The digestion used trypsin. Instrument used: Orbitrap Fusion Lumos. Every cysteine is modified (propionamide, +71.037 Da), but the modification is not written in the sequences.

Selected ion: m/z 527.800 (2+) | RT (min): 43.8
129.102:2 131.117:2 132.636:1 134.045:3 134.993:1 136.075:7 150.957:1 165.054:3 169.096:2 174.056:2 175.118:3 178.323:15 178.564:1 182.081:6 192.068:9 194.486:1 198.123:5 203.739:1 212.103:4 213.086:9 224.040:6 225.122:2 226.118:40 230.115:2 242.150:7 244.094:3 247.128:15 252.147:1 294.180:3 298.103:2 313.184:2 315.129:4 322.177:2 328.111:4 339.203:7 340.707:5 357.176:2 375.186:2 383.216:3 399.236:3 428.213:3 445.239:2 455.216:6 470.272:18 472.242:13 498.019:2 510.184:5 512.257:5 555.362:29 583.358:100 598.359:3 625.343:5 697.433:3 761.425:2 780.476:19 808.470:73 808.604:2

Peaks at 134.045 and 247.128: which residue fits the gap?
Peak-to-peak difference 113.083; matches leucine or isoleucine (L/I), residue mass 113.084.

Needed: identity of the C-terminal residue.
It is aspartate (D).

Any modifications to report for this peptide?
No.

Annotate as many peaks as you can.
b5 (583.36); b7 (808.47); int. PQ (226.12); a5 (555.36); a7 (780.48); b4 (470.27); y2 (247.13); y4 (472.24); int. IPQ (339.20); int. QI (242.15); y4-NH3 (455.22); int. PQ-CO (198.12); b6(2+) (340.71); b3 (399.24); y1 (134.05); y3 (375.19); y3-H2O (357.18)

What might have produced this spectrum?
* RIEAIPQID - 99%

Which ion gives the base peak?
mz=583.358; ion=b5; description=the first 5 residues (RIEAI), charge 1+